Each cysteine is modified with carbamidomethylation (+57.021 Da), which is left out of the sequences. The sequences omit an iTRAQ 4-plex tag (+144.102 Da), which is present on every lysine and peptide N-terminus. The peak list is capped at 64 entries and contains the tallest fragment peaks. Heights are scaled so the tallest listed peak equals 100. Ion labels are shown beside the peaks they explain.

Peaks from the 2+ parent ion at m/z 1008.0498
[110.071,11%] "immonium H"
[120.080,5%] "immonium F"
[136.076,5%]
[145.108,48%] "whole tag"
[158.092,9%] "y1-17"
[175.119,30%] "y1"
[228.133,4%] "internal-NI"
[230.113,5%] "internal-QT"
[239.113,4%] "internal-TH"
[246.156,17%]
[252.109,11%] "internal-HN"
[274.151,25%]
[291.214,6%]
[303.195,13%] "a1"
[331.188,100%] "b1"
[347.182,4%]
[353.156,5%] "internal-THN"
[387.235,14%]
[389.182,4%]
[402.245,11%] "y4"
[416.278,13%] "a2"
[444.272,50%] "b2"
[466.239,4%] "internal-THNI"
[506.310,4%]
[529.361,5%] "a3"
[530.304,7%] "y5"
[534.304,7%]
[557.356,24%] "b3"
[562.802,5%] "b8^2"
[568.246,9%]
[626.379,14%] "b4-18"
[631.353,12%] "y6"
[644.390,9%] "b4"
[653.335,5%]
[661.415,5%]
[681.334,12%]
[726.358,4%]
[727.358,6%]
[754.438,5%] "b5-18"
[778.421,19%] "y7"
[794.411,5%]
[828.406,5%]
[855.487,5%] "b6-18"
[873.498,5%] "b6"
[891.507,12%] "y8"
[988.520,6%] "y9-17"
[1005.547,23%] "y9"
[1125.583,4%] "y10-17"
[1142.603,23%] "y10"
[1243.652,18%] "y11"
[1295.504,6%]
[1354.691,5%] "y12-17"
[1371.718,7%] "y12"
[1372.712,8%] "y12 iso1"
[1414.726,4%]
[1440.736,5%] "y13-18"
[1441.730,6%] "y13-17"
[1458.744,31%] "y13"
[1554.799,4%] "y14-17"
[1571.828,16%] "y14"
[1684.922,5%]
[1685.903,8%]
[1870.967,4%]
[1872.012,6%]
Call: WILSQTHNIFTQAGVR (confidence 0.99)
PTMs: only the fixed ones
Theoretical neutral mass: 2014.0870 Da
Mass error: -1.0 ppm
Matched intensity: 78%
Backbone bonds with an ion: 13 of 15
Source protein: Zinc transporter 7 (Slc30a7, Q9JKN1)
Location: 352-367
Stretches of unproven order: A13-V15

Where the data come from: Origin (species): Mus musculus. Sample details: material: sperm; itraq mix: Cmtm4 knockout and wild type. Proteins were subjected to digestion with trypsin. Measured on Q Exactive.